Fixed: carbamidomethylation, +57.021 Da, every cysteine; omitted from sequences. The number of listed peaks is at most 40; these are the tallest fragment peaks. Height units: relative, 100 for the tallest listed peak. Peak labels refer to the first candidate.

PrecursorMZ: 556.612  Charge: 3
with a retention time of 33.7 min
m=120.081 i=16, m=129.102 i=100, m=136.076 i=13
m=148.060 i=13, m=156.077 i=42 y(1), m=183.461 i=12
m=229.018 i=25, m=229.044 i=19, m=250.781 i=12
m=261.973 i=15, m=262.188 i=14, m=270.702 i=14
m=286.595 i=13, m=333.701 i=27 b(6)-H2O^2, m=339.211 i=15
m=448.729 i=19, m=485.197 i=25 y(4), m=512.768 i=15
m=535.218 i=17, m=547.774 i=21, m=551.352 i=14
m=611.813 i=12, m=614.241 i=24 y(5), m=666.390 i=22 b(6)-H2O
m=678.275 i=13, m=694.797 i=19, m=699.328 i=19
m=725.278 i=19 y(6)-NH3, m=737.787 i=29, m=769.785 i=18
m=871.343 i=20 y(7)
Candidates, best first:
1. KVIQQSLEQEEAEH [good]
Modifications: none
Backbone bonds with an ion: 4 of 13
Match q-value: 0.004
Species: Homo sapiens
Measured neutral mass: 1666.814 Da

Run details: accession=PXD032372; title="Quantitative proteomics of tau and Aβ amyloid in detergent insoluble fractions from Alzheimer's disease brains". The sample derives from Homo sapiens. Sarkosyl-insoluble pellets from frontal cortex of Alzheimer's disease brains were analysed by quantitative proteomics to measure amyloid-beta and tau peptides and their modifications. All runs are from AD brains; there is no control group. The sample: material: frontal cortex; clinical group: Alzheimer's disease. Proteins were cut into peptides with Lys-N. Instrument: Orbitrap Eclipse, HCD.